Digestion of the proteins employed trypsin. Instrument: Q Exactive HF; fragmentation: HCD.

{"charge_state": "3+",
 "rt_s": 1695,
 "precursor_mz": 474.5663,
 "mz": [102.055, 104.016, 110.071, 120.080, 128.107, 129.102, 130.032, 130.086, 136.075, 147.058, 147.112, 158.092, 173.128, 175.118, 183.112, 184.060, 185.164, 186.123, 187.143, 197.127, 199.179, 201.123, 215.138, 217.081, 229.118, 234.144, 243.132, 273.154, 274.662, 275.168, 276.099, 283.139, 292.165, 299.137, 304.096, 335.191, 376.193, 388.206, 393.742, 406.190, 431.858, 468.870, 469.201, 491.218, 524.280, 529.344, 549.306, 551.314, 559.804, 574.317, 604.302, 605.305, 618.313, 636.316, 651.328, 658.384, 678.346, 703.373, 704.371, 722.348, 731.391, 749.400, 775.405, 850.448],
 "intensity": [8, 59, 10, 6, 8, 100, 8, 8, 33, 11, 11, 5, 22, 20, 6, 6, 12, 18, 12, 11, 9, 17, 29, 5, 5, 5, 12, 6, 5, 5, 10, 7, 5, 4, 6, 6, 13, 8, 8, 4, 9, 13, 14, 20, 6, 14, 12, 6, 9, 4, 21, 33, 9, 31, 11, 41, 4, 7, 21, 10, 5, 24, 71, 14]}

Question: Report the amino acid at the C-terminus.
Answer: Arginine, R.

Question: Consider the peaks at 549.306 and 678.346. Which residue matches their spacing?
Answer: The gap comes to 129.040. The residue that fits is glutamate (E), residue mass 129.043.

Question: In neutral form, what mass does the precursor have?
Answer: Applying (m/z − 1.00728) × 3 yields 1420.677 Da.

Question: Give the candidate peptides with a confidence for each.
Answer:
* C[Propionamide]EASGKPEVQFR, probability 99%

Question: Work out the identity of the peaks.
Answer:
102.055 imm. E
120.080 imm. F
147.058 a(1)
158.092 y(1)-NH3
175.118 y(1)
276.099 a(2)
304.096 b(2)
388.206 y(6)++
524.280 y(9)++
549.306 y(4)
559.804 y(10)++
678.346 y(5)
775.405 y(6)
Probable second peptide in the scan: VTISVDTSK, 2+, precursor 475.26. Ions: y(1) 147.112, b(2) 201.123, y(2) 234.144, y(3) 335.191, y(6) 636.316, y(7) 749.400, y(8) 850.448